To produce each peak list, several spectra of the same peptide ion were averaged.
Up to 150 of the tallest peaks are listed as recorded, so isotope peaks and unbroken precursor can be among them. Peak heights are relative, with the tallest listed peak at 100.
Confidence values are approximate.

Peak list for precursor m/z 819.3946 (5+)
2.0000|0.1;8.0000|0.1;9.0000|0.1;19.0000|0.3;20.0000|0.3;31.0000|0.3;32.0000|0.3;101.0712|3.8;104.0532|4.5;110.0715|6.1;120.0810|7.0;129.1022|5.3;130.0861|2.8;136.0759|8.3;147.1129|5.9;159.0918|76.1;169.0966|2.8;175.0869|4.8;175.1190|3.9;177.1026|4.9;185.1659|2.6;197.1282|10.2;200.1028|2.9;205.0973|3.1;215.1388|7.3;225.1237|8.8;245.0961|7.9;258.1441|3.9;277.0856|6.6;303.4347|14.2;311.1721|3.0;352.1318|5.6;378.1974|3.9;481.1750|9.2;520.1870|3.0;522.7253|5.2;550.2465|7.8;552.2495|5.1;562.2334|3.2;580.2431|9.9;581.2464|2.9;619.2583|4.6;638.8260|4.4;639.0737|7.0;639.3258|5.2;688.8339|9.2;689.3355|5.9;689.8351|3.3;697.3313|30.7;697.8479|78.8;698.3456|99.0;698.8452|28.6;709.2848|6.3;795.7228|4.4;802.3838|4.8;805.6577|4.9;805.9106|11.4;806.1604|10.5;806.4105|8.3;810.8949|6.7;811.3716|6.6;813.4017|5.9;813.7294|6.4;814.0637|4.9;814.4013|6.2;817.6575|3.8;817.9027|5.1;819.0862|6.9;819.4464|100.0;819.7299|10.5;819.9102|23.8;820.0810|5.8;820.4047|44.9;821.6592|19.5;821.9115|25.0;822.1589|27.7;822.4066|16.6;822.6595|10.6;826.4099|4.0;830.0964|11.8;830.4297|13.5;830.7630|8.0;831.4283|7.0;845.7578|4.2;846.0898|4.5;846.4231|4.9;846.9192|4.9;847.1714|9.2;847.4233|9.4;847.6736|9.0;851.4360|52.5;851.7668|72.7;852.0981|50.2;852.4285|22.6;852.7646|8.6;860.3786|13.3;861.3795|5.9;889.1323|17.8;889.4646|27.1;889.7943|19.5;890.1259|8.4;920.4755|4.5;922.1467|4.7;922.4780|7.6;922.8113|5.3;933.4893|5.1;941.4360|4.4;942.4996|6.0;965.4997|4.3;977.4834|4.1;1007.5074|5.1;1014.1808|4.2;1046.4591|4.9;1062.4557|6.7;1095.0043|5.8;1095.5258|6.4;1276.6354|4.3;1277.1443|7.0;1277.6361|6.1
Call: GFM(ox)EVETPM(ox)MQVIPGGASARPFITHHNALDLDM(ox)YLR
Confidence: 0.45
Lower-ranked matches: GFM(ox)EVETPMM(ox)QVIPGGASARPFITHHNALDLDM(ox)YLR, 0.45
Localization is not certain.
Protein's organism: Escherichia coli
Ions assigned for the first candidate: 101.0712 = immonium Q | 104.0532 = immonium M | 110.0715 = immonium H | 120.0810 = immonium F | 136.0759 = immonium Y | 175.1190 = y1 | 177.1026 = a2 | 205.0973 = b2 | 352.1318 = b3 | 481.1750 = b4 | 552.2495 = a5 | 562.2334 = b5-H2O | 580.2431 = b5 | 581.2464 = b5 isotope | 688.8339 = y11 2+ | 689.3355 = y11 2+ isotope | 689.8351 = y11 2+ 2nd isotope | 709.2848 = b6 | 826.4099 = y6 | 941.4360 = y7 | 977.4834 = y16-H2O 2+

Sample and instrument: The sample was sourced from Escherichia coli. The spectra were recorded with HCD fragmentation.